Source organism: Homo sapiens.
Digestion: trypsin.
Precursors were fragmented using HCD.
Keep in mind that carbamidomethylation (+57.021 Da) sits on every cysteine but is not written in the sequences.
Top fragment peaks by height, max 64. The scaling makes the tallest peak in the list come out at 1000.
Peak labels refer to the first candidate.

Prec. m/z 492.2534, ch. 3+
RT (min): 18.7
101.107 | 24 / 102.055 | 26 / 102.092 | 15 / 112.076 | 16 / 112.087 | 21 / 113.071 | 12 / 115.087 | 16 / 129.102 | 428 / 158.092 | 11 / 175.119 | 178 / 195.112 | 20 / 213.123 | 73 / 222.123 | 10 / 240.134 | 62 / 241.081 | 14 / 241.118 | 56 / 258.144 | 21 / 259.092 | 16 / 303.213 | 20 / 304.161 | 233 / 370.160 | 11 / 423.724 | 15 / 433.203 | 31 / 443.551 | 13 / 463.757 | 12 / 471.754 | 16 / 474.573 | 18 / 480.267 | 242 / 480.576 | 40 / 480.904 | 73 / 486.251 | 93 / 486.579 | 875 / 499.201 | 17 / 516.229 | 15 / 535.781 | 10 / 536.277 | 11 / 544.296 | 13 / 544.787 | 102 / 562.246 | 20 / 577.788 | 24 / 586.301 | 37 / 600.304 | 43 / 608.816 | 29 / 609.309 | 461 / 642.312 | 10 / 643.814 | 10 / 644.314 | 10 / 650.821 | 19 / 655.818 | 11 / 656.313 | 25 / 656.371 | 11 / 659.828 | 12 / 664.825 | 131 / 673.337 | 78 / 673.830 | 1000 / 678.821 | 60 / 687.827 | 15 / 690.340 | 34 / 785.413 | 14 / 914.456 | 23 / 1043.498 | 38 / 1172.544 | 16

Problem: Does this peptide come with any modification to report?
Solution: No modifications to list.

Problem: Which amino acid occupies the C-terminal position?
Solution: Arginine [R].

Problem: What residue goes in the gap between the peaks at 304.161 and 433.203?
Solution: The separation is 129.042, consistent with glutamate (E) at residue mass 129.043.

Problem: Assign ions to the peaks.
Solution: y10++ = 673.830; precursor-NH3+++ = 486.579; y9++ = 609.309; y7++ = 480.267; y2 = 304.161; y1 = 175.119; y10-H2O++ = 664.825; y8++ = 544.787; precursor-H2O+++ = 486.251; b2-H2O = 240.134; b2-NH3 = 241.118; y9-H2O++ = 600.304; b9++ = 586.301; y5 = 690.340; y3 = 433.203; Imm-E = 102.055; a1 = 101.107; b9-NH3++ = 577.788; b2 = 258.144; Imm-R-NH3 = 112.087; y4 = 562.246; b10++ = 650.821; b4-NH3 = 499.201; internal EE = 259.092; y7-NH3++ = 471.754; b4 = 516.229; y6++ = 423.724; b6 = 785.413; internal EE-H2O = 241.081; y1-NH3 = 158.092; b3-NH3 = 370.160; y8-NH3++ = 536.277; b10-NH3++ = 642.312; y8-H2O++ = 535.781

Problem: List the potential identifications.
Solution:
1) KEEELRKEEER, firm

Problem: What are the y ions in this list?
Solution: y1, y2, y3, y4, y5, y6, y7, y8, y9 and y10.

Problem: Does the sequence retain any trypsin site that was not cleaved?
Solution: 3 skipped, after K1, R6 and K7.

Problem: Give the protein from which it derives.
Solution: Drebrin (DBN1, Q16643), residues 186 to 196.